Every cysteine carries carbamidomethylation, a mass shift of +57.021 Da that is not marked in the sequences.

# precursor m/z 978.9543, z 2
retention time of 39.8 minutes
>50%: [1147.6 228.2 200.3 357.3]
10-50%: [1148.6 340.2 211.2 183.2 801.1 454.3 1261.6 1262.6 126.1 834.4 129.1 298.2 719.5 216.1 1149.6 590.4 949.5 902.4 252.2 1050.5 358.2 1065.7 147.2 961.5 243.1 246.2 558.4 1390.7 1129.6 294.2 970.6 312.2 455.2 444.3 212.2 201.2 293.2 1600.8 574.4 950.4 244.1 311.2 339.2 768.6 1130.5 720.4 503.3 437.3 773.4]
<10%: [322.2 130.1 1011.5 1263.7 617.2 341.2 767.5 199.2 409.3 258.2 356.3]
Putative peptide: NLEPLENPTDDESQEVK, probability 0.99
PTMs: none
Formula: C81H129N21O35
Monoisotopic mass: 1955.8960 Da
Error: -1.0 ppm
Cleavages seen: 14 of 16
From protein: Potassium channel domain-containing protein (A0A913YRU6)
Protein positions: 417-433
Species: Exaiptasia diaphana
Residues the ladder does not order: N1-L2, Q14-E15
Peaks accounted for: y10 at 1147.6, b2 at 228.2, a2 at 200.3, b3 at 357.3, y10 isotope at 1148.6, b3-NH3 at 340.2, b2-NH3 at 211.2, y14 2+ at 801.1, b4 at 454.3, y11 at 1261.6, y11 isotope at 1262.6, y7 at 834.4, y1-H2O at 129.1, y6 at 719.5, y5 at 590.4, y8 at 949.5, y9 at 1050.5, y1 at 147.2, y2 at 246.2, y12 at 1390.7, y10-H2O at 1129.6, b4 isotope at 455.2, y14 at 1600.8, y10 2+ at 574.4, y8 isotope at 950.4, b3-H2O at 339.2, y6 isotope at 720.4, y4 at 503.3, b4-NH3 at 437.3

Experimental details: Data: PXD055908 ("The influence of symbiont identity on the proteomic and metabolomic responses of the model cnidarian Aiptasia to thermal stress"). The sample was sourced from Exaiptasia diaphana. Conditions of this sample: material: host tissue fraction (symbionts removed). Proteins were digested with trypsin. Instrument = Orbitrap Fusion Lumos; fragmentation = HCD. Fragment tolerance: 0.5 m/z.